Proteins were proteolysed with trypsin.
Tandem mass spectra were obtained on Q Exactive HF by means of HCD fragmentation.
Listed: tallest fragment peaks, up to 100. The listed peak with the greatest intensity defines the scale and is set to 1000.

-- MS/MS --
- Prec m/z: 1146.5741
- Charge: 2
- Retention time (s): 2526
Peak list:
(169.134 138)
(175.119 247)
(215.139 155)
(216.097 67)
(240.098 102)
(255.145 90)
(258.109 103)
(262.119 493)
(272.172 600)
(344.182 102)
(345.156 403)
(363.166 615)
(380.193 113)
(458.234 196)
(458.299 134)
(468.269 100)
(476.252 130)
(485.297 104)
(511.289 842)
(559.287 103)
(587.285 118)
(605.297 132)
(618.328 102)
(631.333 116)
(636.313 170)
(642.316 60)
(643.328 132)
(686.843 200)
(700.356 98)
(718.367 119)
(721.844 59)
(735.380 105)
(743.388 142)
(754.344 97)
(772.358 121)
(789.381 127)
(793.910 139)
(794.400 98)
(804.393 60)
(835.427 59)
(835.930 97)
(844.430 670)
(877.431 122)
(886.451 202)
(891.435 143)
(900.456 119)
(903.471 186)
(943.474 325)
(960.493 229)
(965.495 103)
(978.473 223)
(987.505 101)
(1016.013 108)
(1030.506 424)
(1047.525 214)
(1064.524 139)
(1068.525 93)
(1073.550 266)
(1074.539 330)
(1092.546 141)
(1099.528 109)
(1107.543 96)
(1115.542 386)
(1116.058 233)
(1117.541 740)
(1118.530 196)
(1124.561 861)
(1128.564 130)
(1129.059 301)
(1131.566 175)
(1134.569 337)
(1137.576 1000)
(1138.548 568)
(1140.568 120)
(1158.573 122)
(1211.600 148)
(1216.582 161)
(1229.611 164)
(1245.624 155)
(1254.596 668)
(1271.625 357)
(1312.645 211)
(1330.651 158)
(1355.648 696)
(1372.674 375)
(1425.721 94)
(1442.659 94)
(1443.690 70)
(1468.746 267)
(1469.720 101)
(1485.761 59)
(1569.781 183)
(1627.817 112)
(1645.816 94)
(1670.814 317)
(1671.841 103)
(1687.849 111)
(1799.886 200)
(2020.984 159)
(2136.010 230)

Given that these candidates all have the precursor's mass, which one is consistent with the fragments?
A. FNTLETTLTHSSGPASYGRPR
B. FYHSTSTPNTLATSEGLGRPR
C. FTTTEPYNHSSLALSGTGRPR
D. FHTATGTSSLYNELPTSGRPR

A
The matched b and y ions number 26 for A, 4 for B, 4 for C and 4 for D.

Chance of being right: 99%
Peak annotations: 1137.576 [p-H2O++], 1117.541 [y11-NH3], 1355.648 [y13-NH3], 844.430 [y16++], 1254.596 [y12-NH3], 363.166 [b3], 272.172 [y2], 262.119 [b2], 1030.506 [y10-NH3], 345.156 [b3-H2O], 1372.674 [y13], 1271.625 [y12], 1134.569 [y11], 943.474 [y9-NH3], 1670.814 [y16-NH3], 1468.746 [y14-NH3], 175.119 [y1], 960.493 [y9], 1047.525 [y10], 886.451 [y8-NH3], 686.843 [y13++], 1799.886 [y17-NH3], 458.234 [b4-H2O], 903.471 [y8], 1569.781 [y15-NH3], 636.313 [y12++], 2020.984 [b19], 1245.624 [b11], 215.139 [TL internal], 743.388 [y14++], 1064.524 [y20-NH3++], 793.910 [y15++], 605.297 [b5], 476.252 [b4], 789.381 [b7-H2O], 1158.573 [b10], 1140.568 [b10-H2O], 718.367 [y6-NH3], 587.285 [b5-H2O], 631.333 [y5-NH3], 1687.849 [y16], 1016.013 [y19++], 735.380 [y6], 485.297 [y4], 965.495 [y18++], 344.182 [TLE internal], 1469.720 [b14-NH3], 468.269 [y4-NH3], 835.930 [y16-NH3++], 255.145 [y2-NH3], 216.097 [NT internal], 835.427 [y16-H2O++], 1485.761 [y14]